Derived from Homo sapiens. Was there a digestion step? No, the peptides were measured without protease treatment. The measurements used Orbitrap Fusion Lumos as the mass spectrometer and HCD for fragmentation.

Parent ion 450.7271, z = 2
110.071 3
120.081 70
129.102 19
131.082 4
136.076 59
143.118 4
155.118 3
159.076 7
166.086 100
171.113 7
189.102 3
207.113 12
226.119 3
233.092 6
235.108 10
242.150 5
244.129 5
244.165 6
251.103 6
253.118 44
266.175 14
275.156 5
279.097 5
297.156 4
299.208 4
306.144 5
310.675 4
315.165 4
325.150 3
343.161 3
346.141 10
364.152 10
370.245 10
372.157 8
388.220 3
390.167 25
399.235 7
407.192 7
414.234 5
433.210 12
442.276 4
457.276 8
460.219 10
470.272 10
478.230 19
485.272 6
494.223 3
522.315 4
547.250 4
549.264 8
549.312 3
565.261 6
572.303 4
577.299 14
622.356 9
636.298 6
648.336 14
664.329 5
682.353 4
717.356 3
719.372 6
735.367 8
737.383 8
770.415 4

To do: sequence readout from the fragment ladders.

For precursor m/z 450.7271 and charge 2+: neutral mass 899.440 Da.

Here is the y series, read from the C-terminus and starting from water plus a proton (19.018):
y1 166.086: +147.068 = F
y2 253.118: +87.032 = S
y? 622.356: +369.238 = an unassigned stretch
y? 737.383: +115.027 = D
Subtract the last y ion from the whole peptide (MH+): 163.06 = Y

b-ion ladder, read starting at the N-terminus, from a single proton (1.007):
b2 279.097: +278.090 = a gap consistent with D + Y, or F + M, or M + M(+15.99)
b3 407.192: +128.095 = K
b4 478.230: +71.038 = A
b5 577.299: +99.069 = V
b6 648.336: +71.037 = A
b7 735.367: +87.031 = S
Mass difference, last b ion to MH+ minus H2O: 147.07 = F

Assigned peptide YDKAVASF, theoretical mass 899.439 Da.

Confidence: 99%
Fragment annotation:
120.081  immonium F
131.082  AS-CO internal
136.076  immonium Y
143.118  AV-CO internal
159.076  AS internal
166.086  y1
171.113  AV internal
235.108  y2-H2O
242.150  AVA internal
244.129  DK internal
251.103  a2
253.118  y2
279.097  b2
299.208  KAV internal
306.144  y3-H2O
315.165  DKA internal
370.245  KAVA internal
390.167  b3-NH3
407.192  b3
414.234  DKAV internal
460.219  b4-H2O
478.230  b4
577.299  b5
622.356  y6
648.336  b6
717.356  b7-H2O
719.372  y7-H2O
735.367  b7
737.383  y7